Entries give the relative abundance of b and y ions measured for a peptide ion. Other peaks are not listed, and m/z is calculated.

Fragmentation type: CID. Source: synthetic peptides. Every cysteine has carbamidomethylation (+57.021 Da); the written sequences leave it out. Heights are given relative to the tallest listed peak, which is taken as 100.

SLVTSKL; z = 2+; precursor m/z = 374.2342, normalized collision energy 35
132.102 6 y1
201.123 50 b2
260.197 1 y2
274.176 6 y5²⁺
300.192 23 b3
308.687 4 b6²⁺
330.718 1 y6²⁺
347.229 6 y3
401.239 4 b4
448.277 39 y4
488.271 1 b5
547.345 100 y5
616.366 13 b6

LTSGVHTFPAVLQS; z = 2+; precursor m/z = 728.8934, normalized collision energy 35
234.108 5 y2
347.193 12 y3
348.687 2 b7²⁺
446.261 2 y4
458.261 2 b5
506.267 2 b10²⁺
555.801 30 b11²⁺
578.311 1 y11²⁺
595.320 4 b6
612.343 23 b12²⁺
614.351 21 y6
621.828 4 y12²⁺
672.351 5 y13²⁺
676.372 100 b13²⁺
696.367 5 b7
761.419 2 y7
843.436 27 b8
862.467 1 y8
940.489 2 b9
999.526 3 y9
1011.526 13 b10
1110.594 76 b11
1223.678 41 b12

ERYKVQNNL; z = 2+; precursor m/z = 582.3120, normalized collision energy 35
246.145 7 y2
286.151 16 b2
360.188 9 y3
402.722 4 b6²⁺
449.214 9 b3
459.743 16 b7²⁺
488.246 11 y4
516.765 60 b8²⁺
517.791 100 y8²⁺
577.309 18 b4
676.378 36 b5
715.410 4 y6
804.436 38 b6
878.473 13 y7
918.479 9 b7

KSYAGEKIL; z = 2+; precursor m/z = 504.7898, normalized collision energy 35
216.134 3 b2
245.186 14 y2
373.281 6 y3
379.198 2 b3
382.701 3 b7²⁺
439.243 100 b8²⁺
440.742 2 y8²⁺
450.235 6 b4
559.345 7 y5
630.382 5 y6
636.299 15 b6
764.394 42 b7
793.445 9 y7
877.478 5 b8
880.477 28 y8

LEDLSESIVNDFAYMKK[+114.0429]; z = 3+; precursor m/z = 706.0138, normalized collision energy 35
243.134 21 b2
260.649 4 y3²⁺
261.156 13 y1
342.181 4 y4²⁺
358.161 17 b3
377.699 7 y5²⁺
389.251 11 y2
451.234 2 y6²⁺
471.245 11 b4
508.747 5 y7²⁺
520.291 14 y3
558.277 9 b5
565.769 11 y8²⁺
615.303 29 y9²⁺
671.845 15 y10²⁺
683.354 68 y4
687.320 94 b6
715.361 7 y11²⁺
754.392 28 y5
774.352 9 b7
779.882 14 y12²⁺
823.398 23 y13²⁺
879.940 13 y14²⁺
887.436 16 b8
901.460 12 y6
928.443 26 b16²⁺
937.454 100 y15²⁺
986.504 10 b9
1001.975 12 y16²⁺
1016.487 11 y7
1100.547 3 b10
1130.530 9 y8
1215.574 9 b11
1229.598 3 y9

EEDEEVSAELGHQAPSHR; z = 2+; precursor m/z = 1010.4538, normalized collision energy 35
312.178 2 y2
374.119 10 b3
399.210 6 y3
496.263 59 y4
501.765 2 y9²⁺
503.162 4 b4
567.300 55 y5
601.805 8 y11²⁺
632.205 4 b5
645.321 12 y12²⁺
663.278 2 b12²⁺
695.358 64 y6
731.273 6 b6
759.376 14 y14²⁺
762.826 3 b14²⁺
811.352 4 b15²⁺
818.305 3 b7
823.898 56 y15²⁺
832.417 38 y7
881.411 22 y16²⁺
889.439 93 y8
923.398 2 b17²⁺
945.932 5 y17²⁺
1002.523 100 y9
1018.385 1 b9
1131.469 44 b10
1188.490 4 b11
1202.603 26 y11
1289.635 54 y12
1325.549 26 b12
1388.703 16 y13
1453.608 34 b13
1517.745 3 y14
1524.645 48 b14
1621.698 1 b15
1708.730 1 b16
1845.789 11 b17

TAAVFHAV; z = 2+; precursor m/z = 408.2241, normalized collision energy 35
173.092 41 b2
244.129 17 b3
322.182 4 y6²⁺
326.182 3 y3
343.198 24 b4
349.685 11 b7²⁺
357.700 2 y7²⁺
473.251 41 y4
490.266 1 b5
572.319 22 y5
627.325 2 b6
643.356 100 y6
698.362 3 b7
714.393 2 y7

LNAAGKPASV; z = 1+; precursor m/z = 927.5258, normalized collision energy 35
299.171 17 b3
370.208 42 b4
373.208 9 y4
427.230 26 b5
501.303 13 y5
555.325 100 b6
558.325 21 y6
629.362 22 y7
652.378 9 b7
700.399 18 y8
723.415 43 b8
810.447 54 b9
814.442 8 y9

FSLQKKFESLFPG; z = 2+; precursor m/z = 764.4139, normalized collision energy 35
320.160 8 y3
348.192 2 b3
433.245 2 y4
476.250 5 b4
504.779 2 b8²⁺
520.277 1 y5
548.295 3 b9²⁺
590.822 1 y10²⁺
604.345 7 b5
647.364 7 y11²⁺
649.319 2 y6
678.372 100 b11²⁺
690.880 12 y12²⁺
726.898 12 b12²⁺
732.440 9 b6
796.388 3 y7
879.509 6 b7
924.483 5 y8
1008.551 19 b8
1052.578 3 y9
1095.583 3 b9
1180.636 1 y10
1208.667 15 b10
1355.736 42 b11

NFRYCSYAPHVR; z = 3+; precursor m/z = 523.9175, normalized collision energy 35
175.119 3 y1
206.127 5 y3²⁺
254.653 23 y4²⁺
262.119 1 b2
274.187 4 y2
290.172 6 y5²⁺
291.145 1 b4²⁺
371.160 1 b5²⁺
371.703 3 y6²⁺
411.246 11 y3
415.219 6 y7²⁺
418.220 3 b3
495.235 10 y8²⁺
496.208 21 b7²⁺
508.299 100 y4
531.727 4 b8²⁺
579.336 27 y5
580.253 7 b9²⁺
581.283 4 b4
648.783 5 b10²⁺
654.817 10 y10²⁺
698.317 3 b11²⁺
728.351 6 y11²⁺
741.314 4 b5
742.399 9 y6
828.346 10 b6
829.432 9 y7
991.409 7 b7
1062.446 10 b8

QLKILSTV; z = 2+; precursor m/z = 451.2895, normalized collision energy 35
219.134 68 y2
242.150 18 b2
306.166 100 y3
370.245 8 b3
387.260 4 y7²⁺
392.750 56 b7²⁺
419.250 42 y4
483.329 8 b4
532.334 16 y5
596.413 50 b5
660.429 66 y6
683.445 32 b6
773.513 4 y7
784.493 44 b7

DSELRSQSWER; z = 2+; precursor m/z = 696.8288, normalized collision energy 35
490.241 2 y3
531.278 43 y8²⁺
577.273 3 y4
595.799 2 y9²⁺
601.294 3 b5
639.315 100 y10²⁺
688.326 17 b6
705.331 2 y5
792.363 10 y6
816.385 2 b7
903.417 2 b8
1089.496 2 b9
1218.539 10 b10

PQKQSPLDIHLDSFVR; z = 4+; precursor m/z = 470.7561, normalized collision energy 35
175.119 2 y1
211.132 1 y3²⁺
226.119 7 b2
241.640 1 b4²⁺
274.187 2 y2
285.156 6 b5²⁺
333.682 2 b6²⁺
354.214 4 b3
368.703 4 y6²⁺
382.208 16 b10³⁺
390.224 2 b7²⁺
419.903 6 b11³⁺
421.256 4 y3
437.233 11 y7²⁺
437.907 47 y11³⁺
447.738 62 b8²⁺
458.245 25 b12³⁺
482.272 2 b4
487.256 2 b13³⁺
493.775 100 y8²⁺
504.280 4 b9²⁺
508.288 17 y4
509.604 5 y13³⁺
551.288 19 y9²⁺
552.302 11 y14³⁺
569.304 6 b5
572.809 37 b10²⁺
594.988 5 y15³⁺
607.830 13 y10²⁺
623.315 27 y5
656.356 43 y11²⁺
699.872 6 y12²⁺
736.399 21 y6
803.915 3 b14²⁺
873.458 2 y7

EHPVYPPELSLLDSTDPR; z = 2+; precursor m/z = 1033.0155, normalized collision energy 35
463.230 4 b4
575.278 8 y5
626.293 23 b5
720.372 6 y13²⁺
723.346 2 b6
801.904 4 y14²⁺
803.389 2 y7
897.433 1 b16²⁺
899.965 46 y16²⁺
916.473 2 y8
949.441 2 b8
968.494 3 y17²⁺
1003.505 3 y9
1116.589 2 y10
1245.632 1 y11
1342.685 4 y12
1439.738 100 y13
1490.753 6 b13
1602.801 13 y14
1793.859 30 b16
1798.922 16 y16